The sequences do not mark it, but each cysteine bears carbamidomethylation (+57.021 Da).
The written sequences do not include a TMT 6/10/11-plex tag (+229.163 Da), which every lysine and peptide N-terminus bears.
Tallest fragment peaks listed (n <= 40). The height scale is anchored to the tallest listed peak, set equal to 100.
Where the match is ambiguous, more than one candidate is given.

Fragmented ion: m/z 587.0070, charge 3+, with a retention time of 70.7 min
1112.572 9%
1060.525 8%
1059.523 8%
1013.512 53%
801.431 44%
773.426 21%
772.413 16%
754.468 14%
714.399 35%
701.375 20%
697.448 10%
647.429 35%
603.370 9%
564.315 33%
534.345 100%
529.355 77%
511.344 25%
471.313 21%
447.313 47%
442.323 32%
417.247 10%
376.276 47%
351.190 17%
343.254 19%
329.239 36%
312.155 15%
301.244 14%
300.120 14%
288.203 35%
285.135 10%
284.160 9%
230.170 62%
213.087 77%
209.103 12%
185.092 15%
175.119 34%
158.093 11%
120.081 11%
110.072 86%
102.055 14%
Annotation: 230.170 = tag ion | 300.120 = int. SPD | 312.155 = int. PDV | 343.254 = b(1) | 376.276 = y(1) | 447.313 = y(2) | 471.313 = b(2) | 534.345 = y(3) | 647.429 = y(4) | 714.399 = b(4) | 801.431 = b(5) | 1013.512 = b(7) | 1112.572 = b(8)
Best hit: LQDQSPDVLSAK (confidence 0.99)
Modifications: only the fixed ones | Molecular formula: C71[13C]8H133N17[15N]2O25 | Calculated monoisotopic mass: 1757.9929 Da | Explained intensity: 43% | Protein match: Inter-alpha-trypsin inhibitor heavy chain 4 (ITIH4, A0ABI7XZM6) | Observed mass: 1757.999 Da | Order not shown by the fragments: D3-Q4, P6-D7
Looks chimeric with: VLSPAGTEAHFELR (3+, m/z 585.99): 175.119 = y(1) | 288.203 = y(2) | 417.247 = y(3) | 442.323 = b(2) | 529.355 = b(3) | 564.315 = y(4) | 697.448 = b(5) | 701.375 = y(5) | 754.468 = b(6) | 772.413 = y(6) | 1059.523 = y(9)

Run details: The sample analysed here came from Felis catus. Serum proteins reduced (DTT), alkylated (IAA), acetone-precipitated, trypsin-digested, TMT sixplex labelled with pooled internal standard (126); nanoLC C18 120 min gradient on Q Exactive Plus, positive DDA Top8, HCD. Sample details: material: serum. Proteins were subjected to digestion with trypsin.